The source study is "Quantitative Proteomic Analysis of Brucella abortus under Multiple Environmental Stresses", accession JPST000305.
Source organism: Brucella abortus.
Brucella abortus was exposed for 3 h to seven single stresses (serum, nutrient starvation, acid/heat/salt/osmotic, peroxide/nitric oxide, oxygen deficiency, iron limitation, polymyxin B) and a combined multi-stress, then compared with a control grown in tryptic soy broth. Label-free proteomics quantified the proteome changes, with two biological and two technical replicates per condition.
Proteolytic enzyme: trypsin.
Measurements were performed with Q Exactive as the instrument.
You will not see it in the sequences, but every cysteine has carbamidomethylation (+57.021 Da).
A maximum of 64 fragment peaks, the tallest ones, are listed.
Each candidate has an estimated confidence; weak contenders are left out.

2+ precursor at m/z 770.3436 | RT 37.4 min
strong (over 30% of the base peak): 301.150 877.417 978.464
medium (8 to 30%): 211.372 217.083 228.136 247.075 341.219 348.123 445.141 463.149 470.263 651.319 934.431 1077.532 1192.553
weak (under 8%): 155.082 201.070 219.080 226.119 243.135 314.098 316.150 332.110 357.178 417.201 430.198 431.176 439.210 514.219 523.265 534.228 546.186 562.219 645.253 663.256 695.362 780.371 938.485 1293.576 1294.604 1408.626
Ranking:
  MDTDVTPEQNFSR	near certain, 99%
Modifications: none | Chemical formula: C63H98N18O25S | Explained intensity: 64% | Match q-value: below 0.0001 | From protein: Esterase/lipase/thioesterase, active site (BruAb2_0245, Q579K2) | Species: Brucella abortus | Measured neutral mass: 1538.673 Da
Marked peaks:
217.083 → int(DT)
219.080 → a2
247.075 → b2
314.098 → int(DTD-H2O)
316.150 → int(TDV)
332.110 → int(DTD)
348.123 → b3
417.201 → int(TDVT)
430.198 → y7-H2O++
431.176 → int(DTDV)
439.210 → y7++
445.141 → b4-H2O
463.149 → b4
523.265 → y4
562.219 → b5
645.253 → b6-H2O
651.319 → y5
663.256 → b6
780.371 → y6
877.417 → y7
978.464 → y8
1077.532 → y9
1192.553 → y10
1408.626 → y12